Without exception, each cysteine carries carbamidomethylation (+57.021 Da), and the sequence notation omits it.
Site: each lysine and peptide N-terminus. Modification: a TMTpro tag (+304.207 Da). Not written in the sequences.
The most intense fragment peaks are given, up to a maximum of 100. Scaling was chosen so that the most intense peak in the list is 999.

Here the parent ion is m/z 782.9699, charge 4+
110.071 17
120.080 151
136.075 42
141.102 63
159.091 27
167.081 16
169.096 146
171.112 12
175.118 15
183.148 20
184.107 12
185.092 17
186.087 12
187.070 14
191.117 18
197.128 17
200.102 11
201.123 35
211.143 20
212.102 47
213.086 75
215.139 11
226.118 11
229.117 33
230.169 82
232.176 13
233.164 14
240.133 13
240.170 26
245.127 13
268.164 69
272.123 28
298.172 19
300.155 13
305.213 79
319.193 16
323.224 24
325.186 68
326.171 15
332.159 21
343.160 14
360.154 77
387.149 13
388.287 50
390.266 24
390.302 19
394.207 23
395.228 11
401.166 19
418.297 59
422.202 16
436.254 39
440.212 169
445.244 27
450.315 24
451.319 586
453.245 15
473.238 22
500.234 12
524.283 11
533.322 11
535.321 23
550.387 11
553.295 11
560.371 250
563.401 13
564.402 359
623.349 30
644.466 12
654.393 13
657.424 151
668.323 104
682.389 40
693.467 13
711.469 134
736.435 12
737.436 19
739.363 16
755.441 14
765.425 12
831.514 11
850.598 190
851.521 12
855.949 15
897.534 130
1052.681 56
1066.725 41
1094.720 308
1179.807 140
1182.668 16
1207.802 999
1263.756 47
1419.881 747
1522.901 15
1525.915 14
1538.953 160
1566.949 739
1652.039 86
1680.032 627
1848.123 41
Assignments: y1 451.319, y2 564.402, y3 711.469, y5 897.534, y8 1182.668, b1 418.297, b2 850.598, b4 1094.720, b5 1207.802, b7 1419.881, b8 1566.949, b9 1680.032, b11 1848.123, b9-H2O 2+ 831.514, a1 390.302, a4 1066.725, a5 1179.807, a8 1538.953, a9 1652.039, int PA-CO 141.102, int PA 169.096, int AV 171.112, int IP-CO 183.148, int PD-CO 185.092, int DA 187.070, int DI-CO 201.123, int IP 211.143, int PD 213.086, int DI 229.117, int PF 245.127, int PAV 268.164, int VGD 272.123, int IDA 300.155, int PAVG 325.186, int IPD 326.171, int AVGD 343.160, int PDF 360.154, int GDID 401.166, int PAVGD 440.212, int FIPD 473.238, int PAVGDI 553.295, immonium F 120.080, intact tag 305.213
Proposed peptide: LKPFIPDFIPAVGDIDAFLK (99%)
Mods: only the fixed ones; Elemental formula: C133[13C]21H241N25[15N]6O36; Monoisotopic mass: 3127.8507 Da; Mass error: -0.1 ppm; Protein match: Intraflagellar transport protein 46 homolog (Ift46, Q9DB07); Position in protein: 96-115; Species: Mus musculus; Residues whose order the peaks leave open: P3-F4, P6-D7, P10-A11, G13-I15, D16-A17

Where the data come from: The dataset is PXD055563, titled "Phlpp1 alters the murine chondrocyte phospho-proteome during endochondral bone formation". Species sampled: Mus musculus. Experimental condition: material: chondrocytes; extract: total protein (unenriched); fraction: 11. Peptides were produced with trypsin as the protease. Instrument = Orbitrap Fusion Lumos.